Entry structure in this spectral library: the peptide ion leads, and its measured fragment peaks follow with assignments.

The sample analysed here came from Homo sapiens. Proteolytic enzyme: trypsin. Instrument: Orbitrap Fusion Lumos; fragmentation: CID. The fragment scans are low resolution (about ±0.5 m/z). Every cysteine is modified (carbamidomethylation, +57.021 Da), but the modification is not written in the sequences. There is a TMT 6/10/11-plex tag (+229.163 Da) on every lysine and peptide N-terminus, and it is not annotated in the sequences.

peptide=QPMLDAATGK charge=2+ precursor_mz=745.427
230.19 [8.3%]
247.22 [2.8%]
330.24 [12.8%] <a1>
358.21 [34.9%] <b1>
376.27 [3.4%] <y1>
433.29 [6.9%] <y2>
457.20 [1.7%]
534.40 [11.0%] <y3>
558.17 [2.5%]
566.82 [4.2%] <y9 2+>
586.33 [4.5%] <b3>
605.40 [8.3%] <y4>
666.66 [2.1%]
671.40 [1.6%] <a4>
676.44 [46.5%] <y5>
699.44 [6.9%] <b4>
714.37 [1.5%]
723.43 [2.9%]
727.54 [3.6%]
728.43 [3.9%]
736.69 [14.8%] <p-H2O 2+>
791.45 [11.7%] <y6>
814.46 [38.5%] <b5>
815.39 [3.3%] <b5 isotope>
885.48 [5.9%] <b6>
903.53 [1.8%]
904.53 [6.3%] <y7>
956.54 [5.9%] <b7>
1035.59 [2.0%] <y8>
1057.58 [3.8%] <b8>
1114.67 [4.4%]
1132.64 [100.0%] <y9>
1133.61 [7.4%] <y9 isotope>
1243.63 [3.0%]
1260.71 [4.7%]
1331.71 [10.0%]
1332.71 [8.8%]
1333.66 [4.1%]
1334.67 [5.9%]
1335.68 [8.1%]
Probability: 99%